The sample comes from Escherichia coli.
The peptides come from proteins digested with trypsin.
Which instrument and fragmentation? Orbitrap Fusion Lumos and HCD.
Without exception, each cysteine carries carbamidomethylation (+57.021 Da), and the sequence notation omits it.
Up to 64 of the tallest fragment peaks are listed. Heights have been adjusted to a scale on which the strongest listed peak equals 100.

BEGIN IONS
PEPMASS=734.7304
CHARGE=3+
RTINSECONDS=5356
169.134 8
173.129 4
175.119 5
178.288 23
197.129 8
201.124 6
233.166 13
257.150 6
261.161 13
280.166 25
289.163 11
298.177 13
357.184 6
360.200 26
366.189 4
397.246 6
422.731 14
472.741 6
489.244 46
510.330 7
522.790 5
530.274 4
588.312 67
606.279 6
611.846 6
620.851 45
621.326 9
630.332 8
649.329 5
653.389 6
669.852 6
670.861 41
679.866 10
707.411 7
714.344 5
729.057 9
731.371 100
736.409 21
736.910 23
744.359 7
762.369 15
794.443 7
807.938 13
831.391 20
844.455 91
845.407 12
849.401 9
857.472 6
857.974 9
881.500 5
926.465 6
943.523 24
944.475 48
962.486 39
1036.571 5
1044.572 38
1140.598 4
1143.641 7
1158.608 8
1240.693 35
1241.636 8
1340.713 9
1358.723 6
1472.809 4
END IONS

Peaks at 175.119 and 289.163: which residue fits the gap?
Observed difference: 114.044. Matching residue: asparagine (N). Residue mass: 114.043.

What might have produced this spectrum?
IFTEDGVSIPVTVIE(me)VEANR - 90%

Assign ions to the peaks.
175.119 is y1, 289.163 is y2, 360.200 is y3, 489.244 is y4, 588.312 is y5, 731.371 is y6, 366.189 is y6++, 844.455 is y7, 422.731 is y7++, 943.523 is y8, 1044.572 is y9, 522.790 is y9++, 1143.641 is y10, 1240.693 is y11, 620.851 is y11++, 261.161 is b2, 606.279 is b5, 762.369 is b7, 849.401 is b8, 962.486 is b9, 1158.608 is b11, 1358.723 is b13, 714.344 is y6-NH3, 357.184 is y6-H2O++, 611.846 is y11-H2O++, 744.359 is b7-H2O, 831.391 is b8-H2O, 944.475 is b9-H2O, 1140.598 is b11-H2O, 1241.636 is b12-H2O, 1340.713 is b13-H2O, 233.166 is a2, 729.057 is precursor-NH3+++, 169.134 is internal PV-CO, 173.129 is internal SI-CO, 197.129 is internal PV, 201.124 is internal SI, 257.150 is internal IE(me), 280.166 is internal SIP-H2O, 298.177 is internal SIP, 397.246 is internal VSIP, 510.330 is internal PVTVI, 653.389 is internal PVTVIE(me)

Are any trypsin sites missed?
No missed cleavages.

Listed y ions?
y1, y2, y3, y4, y5, y6, y7, y8, y9, y10 and y11.

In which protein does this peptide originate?
Large ribosomal subunit protein uL3 (rplC, P60440), residues 14 to 33.